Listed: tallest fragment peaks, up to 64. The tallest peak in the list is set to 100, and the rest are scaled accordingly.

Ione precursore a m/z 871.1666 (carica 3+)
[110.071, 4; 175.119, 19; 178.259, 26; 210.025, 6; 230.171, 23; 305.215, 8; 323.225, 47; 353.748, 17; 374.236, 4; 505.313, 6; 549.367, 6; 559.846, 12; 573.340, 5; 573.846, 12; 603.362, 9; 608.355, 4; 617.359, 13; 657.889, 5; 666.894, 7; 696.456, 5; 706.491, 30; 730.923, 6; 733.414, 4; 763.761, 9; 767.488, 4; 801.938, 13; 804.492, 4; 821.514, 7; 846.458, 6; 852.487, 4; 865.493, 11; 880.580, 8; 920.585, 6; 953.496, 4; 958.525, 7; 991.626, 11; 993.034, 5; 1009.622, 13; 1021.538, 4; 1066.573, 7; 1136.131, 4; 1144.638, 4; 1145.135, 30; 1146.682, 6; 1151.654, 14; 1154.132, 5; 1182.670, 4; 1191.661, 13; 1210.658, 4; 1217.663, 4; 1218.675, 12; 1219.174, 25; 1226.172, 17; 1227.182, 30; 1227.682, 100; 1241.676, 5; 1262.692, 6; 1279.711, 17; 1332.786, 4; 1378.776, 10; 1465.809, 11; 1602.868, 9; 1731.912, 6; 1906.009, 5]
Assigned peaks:
y1	175.119
whole tag	305.215
y3++	353.748
y3	706.491
y10++	733.414
y12++	846.458
prec-NH3+++	865.493
b5	920.585
b7	1146.682
b16-NH3++	1210.658
b16++	1219.174
y10	1465.809
b14	1906.009
Interpretation: (tmtpro)-LELFLPEEYPMAAPK(tmtpro)VR (fairly high, 85%)
Theoretical neutral mass: 2610.4741 Da
Bonds covered: 4 of 16
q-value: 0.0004
Taxon: Mus musculus
Observed mass: 2610.478 Da

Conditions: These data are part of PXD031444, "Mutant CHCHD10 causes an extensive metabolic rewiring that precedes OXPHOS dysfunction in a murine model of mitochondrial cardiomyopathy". Sample organism: Mus musculus. The study asks how mutant CHCHD10 drives metabolic rewiring and the mitochondrial integrated stress response in the heart before bioenergetic failure. Heart tissue from CHCHD10 knock-in mutant mice and wild-type controls was profiled by proteomics. The peptides come from proteins digested with trypsin. The instrument in this experiment was Orbitrap Fusion Lumos; ions were fragmented by HCD.